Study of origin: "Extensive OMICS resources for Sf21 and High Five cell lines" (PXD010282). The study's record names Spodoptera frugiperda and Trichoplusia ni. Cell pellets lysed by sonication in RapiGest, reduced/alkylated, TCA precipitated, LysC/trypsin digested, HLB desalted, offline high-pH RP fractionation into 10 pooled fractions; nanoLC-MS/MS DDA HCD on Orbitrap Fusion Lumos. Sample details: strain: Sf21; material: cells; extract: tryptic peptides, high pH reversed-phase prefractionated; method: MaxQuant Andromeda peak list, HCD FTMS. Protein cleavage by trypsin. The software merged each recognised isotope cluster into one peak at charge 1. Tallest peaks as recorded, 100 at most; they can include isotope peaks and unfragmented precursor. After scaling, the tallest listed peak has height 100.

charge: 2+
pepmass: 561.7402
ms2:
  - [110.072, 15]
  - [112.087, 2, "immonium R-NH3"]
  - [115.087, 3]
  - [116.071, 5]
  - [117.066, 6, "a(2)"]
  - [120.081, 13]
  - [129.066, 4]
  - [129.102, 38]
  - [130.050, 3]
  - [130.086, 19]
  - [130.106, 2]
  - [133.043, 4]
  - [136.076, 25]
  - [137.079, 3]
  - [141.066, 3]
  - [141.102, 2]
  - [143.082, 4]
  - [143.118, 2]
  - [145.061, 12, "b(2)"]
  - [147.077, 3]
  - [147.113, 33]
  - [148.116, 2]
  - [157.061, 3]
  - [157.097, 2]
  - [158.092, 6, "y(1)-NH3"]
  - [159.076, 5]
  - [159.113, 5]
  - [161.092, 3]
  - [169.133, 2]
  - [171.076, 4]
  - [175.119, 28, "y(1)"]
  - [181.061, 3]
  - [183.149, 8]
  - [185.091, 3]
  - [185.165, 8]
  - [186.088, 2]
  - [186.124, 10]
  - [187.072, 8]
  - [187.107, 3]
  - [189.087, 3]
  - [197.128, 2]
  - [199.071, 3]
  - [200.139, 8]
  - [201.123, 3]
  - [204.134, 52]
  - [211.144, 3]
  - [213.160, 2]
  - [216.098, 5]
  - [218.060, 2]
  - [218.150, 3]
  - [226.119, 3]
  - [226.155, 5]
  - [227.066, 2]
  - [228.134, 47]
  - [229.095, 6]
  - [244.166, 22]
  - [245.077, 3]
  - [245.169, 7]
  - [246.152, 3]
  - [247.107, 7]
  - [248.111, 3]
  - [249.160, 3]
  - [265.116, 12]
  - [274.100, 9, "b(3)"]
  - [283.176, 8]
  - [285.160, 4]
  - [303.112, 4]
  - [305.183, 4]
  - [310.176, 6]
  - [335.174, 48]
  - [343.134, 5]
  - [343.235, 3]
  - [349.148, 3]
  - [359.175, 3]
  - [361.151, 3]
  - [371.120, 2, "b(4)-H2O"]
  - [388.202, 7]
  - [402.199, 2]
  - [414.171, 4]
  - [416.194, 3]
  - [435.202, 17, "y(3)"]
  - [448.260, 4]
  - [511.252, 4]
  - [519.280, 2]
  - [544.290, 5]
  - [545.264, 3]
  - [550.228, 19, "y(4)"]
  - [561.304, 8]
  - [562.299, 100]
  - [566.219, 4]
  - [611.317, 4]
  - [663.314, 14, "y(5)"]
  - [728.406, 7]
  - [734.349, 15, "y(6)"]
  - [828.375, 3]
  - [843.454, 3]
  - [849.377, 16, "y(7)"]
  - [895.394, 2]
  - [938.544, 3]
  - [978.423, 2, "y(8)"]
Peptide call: SGEDAIDMER (99%)
Calculated mass: 1121.4659 Da; Share of listed intensity explained: 17%; Residues whose order the peaks leave open: S1-G2, M8-E9